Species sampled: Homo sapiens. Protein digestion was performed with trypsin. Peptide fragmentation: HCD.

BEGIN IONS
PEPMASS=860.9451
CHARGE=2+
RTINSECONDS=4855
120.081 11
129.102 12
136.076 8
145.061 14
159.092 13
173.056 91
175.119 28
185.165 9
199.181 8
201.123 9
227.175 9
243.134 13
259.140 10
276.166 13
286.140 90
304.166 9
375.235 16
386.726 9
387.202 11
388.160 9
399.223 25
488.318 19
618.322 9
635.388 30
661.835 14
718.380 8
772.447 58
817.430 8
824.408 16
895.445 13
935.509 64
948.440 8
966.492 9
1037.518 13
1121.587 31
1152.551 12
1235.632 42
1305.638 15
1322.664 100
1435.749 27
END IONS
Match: (carb)-ELLSNWYHFLVTR (firm)
Modifications: carbamylation on the N-terminus; Elemental formula: C81H117N21O21; Calculated mass: 1719.8733 Da; Mass error: +1.4 ppm; From protein: Nuclear pore complex protein Nup85 (NUP85, Q9BW27); Residues whose order the peaks leave open: none
Ions assigned: 120.081 imm. F, 136.076 imm. Y, 145.061 a1, 159.092 imm. W, 173.056 b1, 175.119 y1, 199.181 int(LL-CO), 201.123 int(LS), 227.175 int(LL), 259.140 y2-NH3, 276.166 y2, 286.140 b2, 375.235 y3, 386.726 y6++, 388.160 int(SNW), 399.223 b3, 488.318 y4, 618.322 y9++, 635.388 y5, 661.835 y10++, 718.380 y11++, 772.447 y6, 935.509 y7, 1121.587 y8, 1235.632 y9, 1305.638 y10-NH3, 1322.664 y10, 1435.749 y11